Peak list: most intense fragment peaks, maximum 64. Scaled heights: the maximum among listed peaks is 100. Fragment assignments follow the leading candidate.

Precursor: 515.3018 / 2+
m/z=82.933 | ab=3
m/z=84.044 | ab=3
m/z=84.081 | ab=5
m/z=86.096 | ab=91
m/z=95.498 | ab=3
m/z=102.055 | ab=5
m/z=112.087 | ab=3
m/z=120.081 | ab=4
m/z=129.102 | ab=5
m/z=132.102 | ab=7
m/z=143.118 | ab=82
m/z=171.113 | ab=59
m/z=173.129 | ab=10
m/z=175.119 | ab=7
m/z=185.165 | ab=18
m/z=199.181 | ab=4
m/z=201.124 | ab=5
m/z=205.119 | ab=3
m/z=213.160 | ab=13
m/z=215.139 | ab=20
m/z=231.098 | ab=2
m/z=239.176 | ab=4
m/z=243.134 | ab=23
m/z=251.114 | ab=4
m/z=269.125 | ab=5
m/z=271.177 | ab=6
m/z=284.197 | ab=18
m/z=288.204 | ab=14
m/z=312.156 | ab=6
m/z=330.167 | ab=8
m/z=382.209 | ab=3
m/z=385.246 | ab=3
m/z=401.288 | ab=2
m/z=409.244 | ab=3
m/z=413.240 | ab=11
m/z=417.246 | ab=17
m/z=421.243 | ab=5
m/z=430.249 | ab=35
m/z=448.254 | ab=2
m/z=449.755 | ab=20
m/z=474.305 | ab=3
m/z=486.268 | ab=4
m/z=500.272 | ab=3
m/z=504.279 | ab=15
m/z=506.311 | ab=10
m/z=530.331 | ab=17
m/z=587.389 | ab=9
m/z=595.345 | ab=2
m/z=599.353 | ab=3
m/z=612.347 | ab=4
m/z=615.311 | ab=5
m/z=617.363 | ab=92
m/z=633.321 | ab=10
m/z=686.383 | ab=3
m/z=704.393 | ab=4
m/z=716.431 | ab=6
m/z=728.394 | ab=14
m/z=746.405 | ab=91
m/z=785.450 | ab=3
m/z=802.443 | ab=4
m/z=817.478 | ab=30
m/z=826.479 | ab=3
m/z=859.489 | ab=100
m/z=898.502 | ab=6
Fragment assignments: [(84.044, "imm(E-H2O)"), (86.096, "imm(L/I)"), (102.055, "imm(E)"), (112.087, "imm(R-NH3)"), (132.102, "y1"), (143.118, "a2"), (171.113, "b2"), (173.129, "int. SI-CO"), (185.165, "int. VL-CO"), (201.124, "int. SI"), (213.160, "int. VL"), (215.139, "int. LE-CO"), (243.134, "int. LE"), (271.177, "y2-NH3"), (284.197, "b3"), (288.204, "y2"), (312.156, "int. LES-H2O"), (330.167, "int. LES"), (385.246, "a4"), (413.240, "b4"), (417.246, "y3"), (421.243, "y7-H2O^2"), (430.249, "y7^2"), (449.755, "b8^2"), (486.268, "int. SIER"), (500.272, "b5"), (530.331, "y4"), (595.345, "b6-H2O"), (599.353, "y5-H2O"), (617.363, "y5"), (728.394, "y6-H2O"), (746.405, "y6"), (859.489, "y7"), (898.502, "b8")]
Sequence: AVLESIERL, 0.99
Modified residues: none; Chemical formula: C45H80N12O15; Calculated monoisotopic mass: 1028.5866 Da; Precursor mass error: +2.4 ppm; Matched intensity: 83%; Backbone bonds with an ion: 7 of 8; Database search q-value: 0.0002; From protein: E3 ubiquitin-protein ligase HECTD1 (HECTD1, Q9ULT8); Neutral mass: 1028.589 Da

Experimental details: The sample derives from Homo sapiens. The sample: run type: fraction series; strain: SK-N-MC expressing HLA-A*02:01; material: cells; health: Ewing sarcoma; treatment: interferon gamma; dose: 100 IU/mL; time: 24 h; extract: HLA class I peptides (bb7.2 immunoprecipitation); fraction: 3. No protease was added before measurement. The peptide ions were fragmented by HCD; the mass spectrometer was Orbitrap Fusion.